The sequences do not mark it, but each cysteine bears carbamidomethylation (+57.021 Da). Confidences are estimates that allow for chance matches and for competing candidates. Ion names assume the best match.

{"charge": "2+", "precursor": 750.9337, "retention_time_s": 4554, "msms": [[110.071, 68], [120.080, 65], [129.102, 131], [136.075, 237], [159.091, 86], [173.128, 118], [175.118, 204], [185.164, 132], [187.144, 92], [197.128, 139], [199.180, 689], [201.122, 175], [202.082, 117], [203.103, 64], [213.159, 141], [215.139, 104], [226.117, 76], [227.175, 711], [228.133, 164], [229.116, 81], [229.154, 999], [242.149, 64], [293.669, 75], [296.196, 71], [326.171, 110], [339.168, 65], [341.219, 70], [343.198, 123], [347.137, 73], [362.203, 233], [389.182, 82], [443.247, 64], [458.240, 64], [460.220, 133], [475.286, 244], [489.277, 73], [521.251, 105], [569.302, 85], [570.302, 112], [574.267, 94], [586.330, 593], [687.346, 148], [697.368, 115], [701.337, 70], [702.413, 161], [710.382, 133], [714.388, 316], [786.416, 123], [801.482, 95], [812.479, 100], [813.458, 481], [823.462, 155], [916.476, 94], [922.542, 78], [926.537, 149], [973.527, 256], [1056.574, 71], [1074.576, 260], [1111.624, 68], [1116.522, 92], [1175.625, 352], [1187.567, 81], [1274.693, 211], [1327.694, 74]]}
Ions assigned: 362.203 y_3; 475.286 y_4; 702.413 y_6; 801.482 y_7; 973.527 y_9; 1074.576 y_10; 1175.625 y_11; 1274.693 y_12; 227.175 b_2; 129.102 y_1-H2O; 1056.574 y_10-H2O; 199.180 a_2; 341.219 int. NII
Shortlist:
1. LIVTTGDVNIINTK (prob. 99%)
Mods: none
Molecular formula: C66H117N17O22
Theoretical neutral mass: 1499.8559 Da
Precursor mass error: -2.0 ppm
Share of listed intensity explained: 32%
Backbone bonds with an ion: 8 of 13
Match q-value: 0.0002
Neutral mass: 1499.853 Da
Order not shown by the fragments: G6-D7, N9-I10, N12-K14

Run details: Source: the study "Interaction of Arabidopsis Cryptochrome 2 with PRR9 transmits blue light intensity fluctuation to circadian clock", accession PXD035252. The specimen is from Arabidopsis thaliana. Digested with trypsin. MS2 spectra: HCD, acquired on Orbitrap Fusion Lumos.